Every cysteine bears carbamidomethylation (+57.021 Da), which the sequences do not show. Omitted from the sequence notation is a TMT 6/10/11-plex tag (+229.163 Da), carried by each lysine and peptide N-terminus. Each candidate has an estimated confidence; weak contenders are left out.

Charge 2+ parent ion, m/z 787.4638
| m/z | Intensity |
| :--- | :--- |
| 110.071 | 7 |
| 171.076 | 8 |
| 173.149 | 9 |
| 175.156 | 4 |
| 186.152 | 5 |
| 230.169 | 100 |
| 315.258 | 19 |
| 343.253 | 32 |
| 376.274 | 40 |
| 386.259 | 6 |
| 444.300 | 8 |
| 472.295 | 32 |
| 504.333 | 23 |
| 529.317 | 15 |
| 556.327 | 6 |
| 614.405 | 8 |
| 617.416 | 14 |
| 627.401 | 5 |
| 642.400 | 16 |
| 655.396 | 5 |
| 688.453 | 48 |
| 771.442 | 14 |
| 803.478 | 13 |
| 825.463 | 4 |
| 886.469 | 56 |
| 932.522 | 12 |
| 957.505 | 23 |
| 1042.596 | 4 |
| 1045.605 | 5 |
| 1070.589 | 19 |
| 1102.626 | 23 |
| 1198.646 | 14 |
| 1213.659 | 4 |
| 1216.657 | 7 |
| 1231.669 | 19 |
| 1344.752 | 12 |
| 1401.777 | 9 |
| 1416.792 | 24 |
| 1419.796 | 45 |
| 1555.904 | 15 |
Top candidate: LEGLEDALQK (very high, 99%)
Formula: C64[13C]8H122N14[15N]2O22
Calculated mass: 1572.9129 Da
Error: +0.1 ppm
Matched intensity: 77%
Backbone bonds with an ion: 9 of 9
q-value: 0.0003
Order not fixed by the main ion series: none
Ions assigned:
mz,ion
376.27,y1
504.33,y2
617.42,y3
688.45,y4
803.48,y5
932.52,y6
1045.61,y7
1102.63,y8
1231.67,y9
343.25,b1
472.30,b2
529.32,b3
642.40,b4
771.44,b5
886.47,b6
957.51,b7
1070.59,b8
1198.65,b9
1213.66,y9-H2O
315.26,a1
444.30,a2
614.41,a4
1042.60,a8
230.17,whole tag

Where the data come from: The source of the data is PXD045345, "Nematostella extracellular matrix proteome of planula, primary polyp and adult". Taxon: Nematostella vectensis. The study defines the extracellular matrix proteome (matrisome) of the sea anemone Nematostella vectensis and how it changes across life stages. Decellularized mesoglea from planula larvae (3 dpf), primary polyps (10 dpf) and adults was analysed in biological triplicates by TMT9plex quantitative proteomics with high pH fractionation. Recorded for this sample: material: decellularized mesoglea (extracellular matrix). The digestion used trypsin. The measurements were made on Q Exactive.